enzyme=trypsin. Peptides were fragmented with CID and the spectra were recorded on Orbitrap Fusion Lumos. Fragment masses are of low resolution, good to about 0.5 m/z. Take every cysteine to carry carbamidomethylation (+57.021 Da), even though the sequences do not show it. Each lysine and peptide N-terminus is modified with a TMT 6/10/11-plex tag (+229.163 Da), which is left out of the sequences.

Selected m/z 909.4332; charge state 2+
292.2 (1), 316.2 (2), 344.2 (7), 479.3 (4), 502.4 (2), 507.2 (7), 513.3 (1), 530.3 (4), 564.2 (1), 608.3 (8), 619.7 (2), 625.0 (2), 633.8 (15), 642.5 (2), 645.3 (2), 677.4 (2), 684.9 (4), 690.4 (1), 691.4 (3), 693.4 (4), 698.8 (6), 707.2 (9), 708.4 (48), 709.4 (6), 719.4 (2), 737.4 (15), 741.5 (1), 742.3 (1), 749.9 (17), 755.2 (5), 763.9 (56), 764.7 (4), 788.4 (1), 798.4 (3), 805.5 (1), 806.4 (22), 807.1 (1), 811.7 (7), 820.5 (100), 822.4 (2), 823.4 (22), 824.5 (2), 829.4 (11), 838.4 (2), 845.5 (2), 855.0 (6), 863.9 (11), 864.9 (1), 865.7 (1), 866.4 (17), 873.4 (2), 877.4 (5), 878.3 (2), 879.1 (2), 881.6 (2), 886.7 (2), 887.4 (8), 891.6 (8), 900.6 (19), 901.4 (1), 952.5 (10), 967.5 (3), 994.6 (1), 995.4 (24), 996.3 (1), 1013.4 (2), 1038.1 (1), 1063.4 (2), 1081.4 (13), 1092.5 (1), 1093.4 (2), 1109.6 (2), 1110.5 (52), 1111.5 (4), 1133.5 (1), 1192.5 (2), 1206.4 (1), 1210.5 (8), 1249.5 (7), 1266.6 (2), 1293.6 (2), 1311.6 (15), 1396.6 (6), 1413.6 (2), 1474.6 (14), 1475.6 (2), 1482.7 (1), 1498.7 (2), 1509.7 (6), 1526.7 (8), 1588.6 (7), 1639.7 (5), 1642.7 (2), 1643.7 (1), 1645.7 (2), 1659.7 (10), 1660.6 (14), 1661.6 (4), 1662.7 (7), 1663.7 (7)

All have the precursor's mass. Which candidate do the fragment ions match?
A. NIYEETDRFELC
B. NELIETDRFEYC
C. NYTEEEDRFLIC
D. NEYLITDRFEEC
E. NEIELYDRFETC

Pick C, NYTEEEDRFLIC.

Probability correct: 0.99
Peaks accounted for:
708.4 → y5
823.4 → y6 +D
952.5 → y7 +E
1081.4 → y8 +E
1210.5 → y9 +E
1311.6 → y10 +T
1474.6 → y11 +Y
344.2 → b1 +N
507.2 → b2 +Y
608.3 → b3 +T
737.4 → b4 +E
866.4 → b5 +E
995.4 → b6 +E
1110.5 → b7 +D
1266.6 → b8 +R
633.8 → b8^2
1413.6 → b9 +F
707.2 → b9^2
1526.7 → b10 +L
763.9 → b10^2
1639.7 → b11 +I
820.5 → b11^2
691.4 → y5-NH3
806.4 → y6-NH3
719.4 → b4-H2O
1093.4 → b7-NH3
1249.5 → b8-NH3
1396.6 → b9-NH3
1509.7 → b10-NH3
479.3 → a2
967.5 → a6
1498.7 → a10
900.6 → prec-H2O^2
824.5 → y6 iso1
996.3 → b6 iso1
1111.5 → b7 iso1
1475.6 → y11 iso1